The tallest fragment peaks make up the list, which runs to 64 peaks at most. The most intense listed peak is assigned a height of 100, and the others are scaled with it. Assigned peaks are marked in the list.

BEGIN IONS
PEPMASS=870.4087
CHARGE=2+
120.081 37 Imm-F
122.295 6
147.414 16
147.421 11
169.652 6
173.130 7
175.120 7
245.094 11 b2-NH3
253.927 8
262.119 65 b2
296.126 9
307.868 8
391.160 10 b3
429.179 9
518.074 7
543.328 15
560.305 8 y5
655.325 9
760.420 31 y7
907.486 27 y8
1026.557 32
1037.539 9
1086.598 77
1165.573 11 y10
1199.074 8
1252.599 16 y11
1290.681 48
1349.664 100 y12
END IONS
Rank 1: FNEPSEEFSLADNIK (very high, 99%)
PTMs: none
Elemental formula: C77H114N18O28
Monoisotopic mass: 1738.8050 Da
Bonds covered: 7 of 14
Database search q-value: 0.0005
Protein's organism: Trichoplusia ni
Order taken from the database: F1-N2, S9-L10, A11-K15

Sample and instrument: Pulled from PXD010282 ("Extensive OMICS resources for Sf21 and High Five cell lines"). Species listed for the study: Spodoptera frugiperda and Trichoplusia ni. Sample details: strain: High Five; material: cells; extract: tryptic peptides, high pH reversed-phase prefractionated; method: MaxQuant Andromeda peak list, HCD FTMS. Digestion was done with trypsin. Processing: isotope clusters collapsed and converted to charge 1; other peaks left as measured.